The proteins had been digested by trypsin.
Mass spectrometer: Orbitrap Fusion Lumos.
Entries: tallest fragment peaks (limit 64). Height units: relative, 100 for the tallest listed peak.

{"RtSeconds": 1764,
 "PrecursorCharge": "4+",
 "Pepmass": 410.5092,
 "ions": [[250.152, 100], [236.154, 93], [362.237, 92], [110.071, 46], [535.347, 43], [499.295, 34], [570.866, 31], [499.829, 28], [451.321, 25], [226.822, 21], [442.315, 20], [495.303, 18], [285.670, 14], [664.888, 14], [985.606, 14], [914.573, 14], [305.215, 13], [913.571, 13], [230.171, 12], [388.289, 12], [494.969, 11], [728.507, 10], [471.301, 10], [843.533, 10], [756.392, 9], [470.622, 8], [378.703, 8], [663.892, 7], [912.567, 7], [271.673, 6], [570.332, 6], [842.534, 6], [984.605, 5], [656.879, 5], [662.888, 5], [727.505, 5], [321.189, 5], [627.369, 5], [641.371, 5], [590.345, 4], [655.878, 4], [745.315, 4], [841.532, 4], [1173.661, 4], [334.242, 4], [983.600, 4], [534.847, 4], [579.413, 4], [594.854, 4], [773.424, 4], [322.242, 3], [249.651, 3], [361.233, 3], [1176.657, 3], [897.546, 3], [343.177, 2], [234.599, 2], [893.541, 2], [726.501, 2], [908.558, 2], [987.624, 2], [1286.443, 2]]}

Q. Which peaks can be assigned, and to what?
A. imm. H at 110.071; b2²⁺ at 250.152; b3²⁺ at 285.670; whole tag at 305.215; b4²⁺ at 321.189; a1 at 334.242; b1 at 362.237; b5²⁺ at 378.703; y2²⁺ at 442.315; y1 at 451.321; a2 at 471.301; b2 at 499.295; y3²⁺ at 499.829; y4²⁺ at 535.347; b3 at 570.332; y5²⁺ at 570.866; b6²⁺ at 594.854; b4 at 641.371; b5 at 756.392

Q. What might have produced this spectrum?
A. [TMTpro]-GHAADK[TMTpro]K[TMTpro]
Confidence: very strong, 99%
Competing matches: none close

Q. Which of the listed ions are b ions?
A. b1, b2, b3, b4, b5 and b6.

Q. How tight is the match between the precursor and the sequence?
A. Computed m/z 410.5081, giving +2.6 ppm error.

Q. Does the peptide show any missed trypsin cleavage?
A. The number of missed sites is 1: after K6.

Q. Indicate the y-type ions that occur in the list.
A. y1, y2, y3, y4 and y5.